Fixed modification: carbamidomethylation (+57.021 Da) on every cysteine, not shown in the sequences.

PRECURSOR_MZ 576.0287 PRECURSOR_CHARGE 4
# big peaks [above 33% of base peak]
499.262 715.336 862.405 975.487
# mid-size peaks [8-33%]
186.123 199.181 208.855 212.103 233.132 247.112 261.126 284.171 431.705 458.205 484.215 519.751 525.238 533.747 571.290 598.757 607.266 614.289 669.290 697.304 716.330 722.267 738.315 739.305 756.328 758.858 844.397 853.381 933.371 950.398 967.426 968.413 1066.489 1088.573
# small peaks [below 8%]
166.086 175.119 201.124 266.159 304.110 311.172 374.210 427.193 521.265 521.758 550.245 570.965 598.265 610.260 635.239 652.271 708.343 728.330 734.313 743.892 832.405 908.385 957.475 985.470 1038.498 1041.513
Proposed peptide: NGDRPESPNVM[Oxidation]IIFTDGGTHK 99%
PTMs: oxidation on M11
Molecular formula: C97H153N29O34S
Bonds covered: 12 of 20
Measured neutral mass: 2300.086 Da
Marked peaks: 284.171 y2, 499.262 y5, 614.289 y6, 715.336 y7, 862.405 y8, 431.705 y8 2+, 975.487 y9, 1088.573 y10, 669.290 b6, 756.328 b7, 853.381 b8, 427.193 b8 2+, 967.426 b9, 484.215 b9 2+, 1066.489 b10, 533.747 b10 2+, 607.266 b11 2+, 266.159 y2-H2O, 957.475 y9-H2O, 652.271 b6-NH3, 738.315 b7-H2O, 739.305 b7-NH3, 950.398 b9-NH3, 525.238 b10-NH3 2+, 598.265 b11-H2O 2+, 598.757 b11-NH3 2+, 728.330 a7, 1038.498 a10, 212.103 int. PN, 233.132 int. M[Oxidation]I-CO, 247.112 int. VM[Oxidation], 261.126 int. M[Oxidation]I, 311.172 int. PNV, 374.210 int. M[Oxidation]II, 458.205 int. PNVM[Oxidation], 571.290 int. PNVM[Oxidation]I

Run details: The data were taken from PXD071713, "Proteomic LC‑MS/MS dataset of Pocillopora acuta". The biological source of the sample is Pocillopora acuta. The protease used was trypsin. Fragmentation was carried out by HCD, with Q Exactive HF as the instrument.